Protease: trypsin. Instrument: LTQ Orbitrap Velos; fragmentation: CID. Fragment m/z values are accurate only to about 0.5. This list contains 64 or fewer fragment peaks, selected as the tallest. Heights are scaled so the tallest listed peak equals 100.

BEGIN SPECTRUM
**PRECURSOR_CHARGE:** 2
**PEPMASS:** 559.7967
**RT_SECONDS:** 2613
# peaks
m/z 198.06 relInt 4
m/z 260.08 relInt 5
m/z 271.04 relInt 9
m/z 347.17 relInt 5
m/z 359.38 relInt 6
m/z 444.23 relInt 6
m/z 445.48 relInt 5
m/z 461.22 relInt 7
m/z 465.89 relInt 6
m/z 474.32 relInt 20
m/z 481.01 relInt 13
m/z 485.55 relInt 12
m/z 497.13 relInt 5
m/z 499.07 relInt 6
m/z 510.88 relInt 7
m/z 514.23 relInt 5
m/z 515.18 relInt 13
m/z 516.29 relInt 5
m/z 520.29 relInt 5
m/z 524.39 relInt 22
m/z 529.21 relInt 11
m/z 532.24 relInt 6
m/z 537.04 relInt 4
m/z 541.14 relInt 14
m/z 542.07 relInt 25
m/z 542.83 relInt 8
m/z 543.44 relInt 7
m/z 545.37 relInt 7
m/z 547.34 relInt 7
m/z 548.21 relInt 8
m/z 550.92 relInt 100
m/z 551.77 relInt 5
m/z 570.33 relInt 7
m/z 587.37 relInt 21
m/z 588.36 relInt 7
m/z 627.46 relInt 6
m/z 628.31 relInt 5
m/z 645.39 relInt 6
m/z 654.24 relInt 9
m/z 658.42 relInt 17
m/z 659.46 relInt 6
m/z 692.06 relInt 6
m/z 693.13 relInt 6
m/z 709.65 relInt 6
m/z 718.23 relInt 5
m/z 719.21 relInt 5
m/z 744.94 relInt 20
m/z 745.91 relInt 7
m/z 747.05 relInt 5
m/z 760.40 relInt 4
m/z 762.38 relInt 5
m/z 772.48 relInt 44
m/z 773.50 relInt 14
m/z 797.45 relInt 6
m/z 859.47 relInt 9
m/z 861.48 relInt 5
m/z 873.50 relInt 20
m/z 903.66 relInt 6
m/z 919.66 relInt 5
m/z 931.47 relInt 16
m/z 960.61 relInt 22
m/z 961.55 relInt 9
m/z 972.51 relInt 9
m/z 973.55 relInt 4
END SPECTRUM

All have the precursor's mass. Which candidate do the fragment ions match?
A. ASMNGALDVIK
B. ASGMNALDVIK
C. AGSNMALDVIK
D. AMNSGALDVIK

ASGMNALDVIK, listed as B.

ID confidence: 0.99
Identified fragments: b3-H2O 198.06 | y2 260.08 | b4 347.17 | y3 359.38 | b5-NH3 444.23 | b5 461.22 | y4 474.32 | y9²⁺ 481.01 | b6-H2O 514.23 | b6-NH3 515.18 | b6-NH3 13C 516.29 | y10²⁺ 524.39 | b6 532.24 | prec-H2O²⁺ 550.92 | y5-NH3 570.33 | y5 587.37 | y5 13C 588.36 | b7 645.39 | y6 658.42 | y6 13C 659.46 | b8 760.40 | y7 772.48 | y7 13C 773.50 | b9 859.47 | y8 903.66 | y9 960.61 | y9 13C 961.55 | b10 972.51 | b10 13C 973.55